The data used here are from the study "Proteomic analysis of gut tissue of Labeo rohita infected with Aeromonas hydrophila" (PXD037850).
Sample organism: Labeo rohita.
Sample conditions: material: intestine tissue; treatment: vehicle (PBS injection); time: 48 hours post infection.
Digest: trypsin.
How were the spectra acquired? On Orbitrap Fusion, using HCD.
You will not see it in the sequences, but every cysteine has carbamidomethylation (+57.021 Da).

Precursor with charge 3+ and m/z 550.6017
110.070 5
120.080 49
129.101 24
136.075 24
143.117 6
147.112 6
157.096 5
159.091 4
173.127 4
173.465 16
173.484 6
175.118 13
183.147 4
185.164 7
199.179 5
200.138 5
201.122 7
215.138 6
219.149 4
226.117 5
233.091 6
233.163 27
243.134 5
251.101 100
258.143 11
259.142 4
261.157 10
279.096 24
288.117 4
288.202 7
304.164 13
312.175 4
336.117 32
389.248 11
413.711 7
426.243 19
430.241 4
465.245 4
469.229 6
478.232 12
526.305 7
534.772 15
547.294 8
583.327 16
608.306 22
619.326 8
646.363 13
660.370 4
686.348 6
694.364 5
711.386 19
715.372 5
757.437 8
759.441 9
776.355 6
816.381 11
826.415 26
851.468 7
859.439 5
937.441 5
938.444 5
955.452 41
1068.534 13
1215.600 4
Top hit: DYGVFLEDQGHTLR (confidence 99%)
Modifications: none; Molecular formula: C73H108N20O24; Calculated monoisotopic mass: 1648.7845 Da; Explained intensity: 72%; Measured neutral mass: 1648.783 Da; Order not shown by the fragments: D1-Y2
Peak labels: 175.12 y1, 288.20 y2, 389.25 y3, 526.31 y4, 583.33 y5, 711.39 y6, 826.42 y7, 413.71 y7++, 955.45 y8, 478.23 y8++, 1068.53 y9, 534.77 y9++, 1215.60 y10, 608.31 y10++, 686.35 y12++, 279.10 b2, 336.12 b3, 694.36 y6-NH3, 937.44 y8-H2O, 469.23 y8-H2O++, 251.10 a2, 129.10 int(GV-CO), 157.10 int(GV), 215.14 int(TL), 233.16 int(FL-CO), 243.13 int(LE), 261.16 int(FL), 304.16 int(GVF), 110.07 imm. H, 120.08 imm. F, 136.08 imm. Y, 938.44 y8-H2O isotope